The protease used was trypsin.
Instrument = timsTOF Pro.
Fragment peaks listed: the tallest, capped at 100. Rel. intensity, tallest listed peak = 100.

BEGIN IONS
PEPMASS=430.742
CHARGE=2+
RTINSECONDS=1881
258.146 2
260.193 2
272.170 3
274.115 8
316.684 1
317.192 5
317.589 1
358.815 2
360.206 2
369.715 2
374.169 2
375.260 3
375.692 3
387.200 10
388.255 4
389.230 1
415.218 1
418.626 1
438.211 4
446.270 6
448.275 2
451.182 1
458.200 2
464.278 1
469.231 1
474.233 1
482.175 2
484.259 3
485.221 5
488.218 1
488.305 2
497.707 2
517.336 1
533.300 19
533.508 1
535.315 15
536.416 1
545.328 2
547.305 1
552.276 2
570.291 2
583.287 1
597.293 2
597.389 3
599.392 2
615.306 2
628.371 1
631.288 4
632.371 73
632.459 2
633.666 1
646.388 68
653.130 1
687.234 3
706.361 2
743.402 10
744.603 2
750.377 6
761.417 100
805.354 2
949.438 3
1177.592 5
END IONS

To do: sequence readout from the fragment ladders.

Taking the precursor at m/z 430.742 with its charge of 2+, we get a neutral mass of 859.469 Da.

y ladder from the C-terminus, baseline water + proton = 19.018:
y2 260.193: +241.175 = a gap that fits K + L/I (order open)
y3 446.270: +186.077 = W
y4 533.300: +87.030 = S
y5 646.388: +113.088 = L/I
y6 761.417: +115.029 = D
Beyond the last y ion, up to the whole peptide (MH+): 99.06 = V

Putting the steps together: VDLSW(241.175 Da). This is not a full sequence. Any L could be I.

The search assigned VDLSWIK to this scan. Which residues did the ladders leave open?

241.175: IK, 241.179 by calculation
The whole peptide comes to 859.480 Da, against 859.469 measured.

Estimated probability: 99%
Peak labels:
258.146,y4-H2O 2+
260.193,y2
274.115,internal-SW
387.200,internal-LSW
415.218,b4
446.270,y3
533.300,y4
583.287,b5-H2O
628.371,y5-H2O
646.388,y5
743.402,y6-H2O
761.417,y6